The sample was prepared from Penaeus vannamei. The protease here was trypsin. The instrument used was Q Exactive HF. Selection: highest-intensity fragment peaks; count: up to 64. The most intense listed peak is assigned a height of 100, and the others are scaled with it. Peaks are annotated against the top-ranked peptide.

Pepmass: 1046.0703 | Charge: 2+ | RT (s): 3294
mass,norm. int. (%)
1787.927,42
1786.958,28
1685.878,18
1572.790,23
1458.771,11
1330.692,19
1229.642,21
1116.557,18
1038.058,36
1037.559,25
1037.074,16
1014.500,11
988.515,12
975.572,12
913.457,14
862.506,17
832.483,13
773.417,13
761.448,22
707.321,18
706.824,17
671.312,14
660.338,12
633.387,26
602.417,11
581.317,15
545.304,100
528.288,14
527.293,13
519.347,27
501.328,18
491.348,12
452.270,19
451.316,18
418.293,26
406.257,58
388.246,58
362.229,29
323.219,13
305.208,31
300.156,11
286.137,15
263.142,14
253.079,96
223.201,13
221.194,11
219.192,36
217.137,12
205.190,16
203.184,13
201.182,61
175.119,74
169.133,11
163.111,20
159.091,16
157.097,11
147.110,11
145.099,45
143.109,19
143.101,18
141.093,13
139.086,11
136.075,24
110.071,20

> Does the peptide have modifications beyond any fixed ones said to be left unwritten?
Yes. Modification entry: an iTRAQ 8-plex tag on the N-terminus and deamidation on N11.

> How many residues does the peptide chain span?
15 amino acid residues.

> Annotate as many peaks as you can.
y1 +R = 175.119, y4 +QLE = 545.304, y5 +N(deam) = 660.338, y6 +L = 773.417, y8 +NT = 988.515, y9 +Q = 1116.557, y10 +I = 1229.642, y11 +T = 1330.692, y12 +Q = 1458.771, y13 +N = 1572.790, y14 +I = 1685.878, b1 +(itraq8)-T = 406.257, b2 +I = 519.347, b3 +N = 633.387, b4 +Q = 761.448, b5 +T = 862.506, b6 +I = 975.572, y4-H2O = 527.293, b2-H2O = 501.328, a2 = 491.348, precursor-H2O 2+ = 1037.074, precursor-NH3 2+ = 1037.559, precursor-NH3 2+ iso1 = 1038.058

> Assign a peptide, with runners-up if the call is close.
(itraq8)-TINQTIQNTLN(deam)QLER - high, 99%

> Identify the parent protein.
Uncharacterized protein (C7M84_018231, A0A423SHX4), residues 205 to 219.